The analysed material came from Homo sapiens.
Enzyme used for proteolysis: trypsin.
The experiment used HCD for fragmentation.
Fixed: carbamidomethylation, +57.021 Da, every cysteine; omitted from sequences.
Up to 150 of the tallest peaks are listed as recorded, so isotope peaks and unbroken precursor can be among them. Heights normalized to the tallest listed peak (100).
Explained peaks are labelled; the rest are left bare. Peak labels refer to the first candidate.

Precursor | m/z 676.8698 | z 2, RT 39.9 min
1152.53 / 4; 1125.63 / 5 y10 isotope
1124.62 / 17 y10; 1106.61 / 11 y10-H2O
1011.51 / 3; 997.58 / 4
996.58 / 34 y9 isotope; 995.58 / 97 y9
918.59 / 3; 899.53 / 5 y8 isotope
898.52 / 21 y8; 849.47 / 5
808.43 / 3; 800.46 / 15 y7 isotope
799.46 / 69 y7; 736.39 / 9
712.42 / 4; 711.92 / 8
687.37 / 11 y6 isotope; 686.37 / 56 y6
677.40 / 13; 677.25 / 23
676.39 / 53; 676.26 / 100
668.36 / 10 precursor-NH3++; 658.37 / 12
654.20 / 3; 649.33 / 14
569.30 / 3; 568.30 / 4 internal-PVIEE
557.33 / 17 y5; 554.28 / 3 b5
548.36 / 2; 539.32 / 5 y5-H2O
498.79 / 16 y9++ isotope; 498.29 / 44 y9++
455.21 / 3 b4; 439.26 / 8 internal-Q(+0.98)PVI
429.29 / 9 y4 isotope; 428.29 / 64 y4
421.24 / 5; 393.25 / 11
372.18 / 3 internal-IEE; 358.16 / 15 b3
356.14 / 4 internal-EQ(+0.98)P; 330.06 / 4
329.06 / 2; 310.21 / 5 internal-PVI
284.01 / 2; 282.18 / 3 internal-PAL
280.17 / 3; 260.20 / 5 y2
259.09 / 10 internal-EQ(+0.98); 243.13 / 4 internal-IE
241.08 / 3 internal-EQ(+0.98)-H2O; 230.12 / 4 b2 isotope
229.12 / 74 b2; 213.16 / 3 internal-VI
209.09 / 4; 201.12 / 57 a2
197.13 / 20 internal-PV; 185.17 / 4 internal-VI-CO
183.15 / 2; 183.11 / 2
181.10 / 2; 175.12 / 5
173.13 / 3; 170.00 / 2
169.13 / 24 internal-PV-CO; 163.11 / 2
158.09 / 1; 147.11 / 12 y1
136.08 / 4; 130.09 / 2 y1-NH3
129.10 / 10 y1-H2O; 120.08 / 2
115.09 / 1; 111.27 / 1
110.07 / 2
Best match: VEQ(+0.98)PVIEEPALK
Match confidence: very high
Next best: none
Molecular formula: C61H101N13O21 | Protein: Lysine-rich nucleolar protein 1 (KNOP1, Q1ED39) | Protein positions: 276-287 | Measured neutral mass: 1351.725 Da | Order taken from the database: V1-E2, P9-A10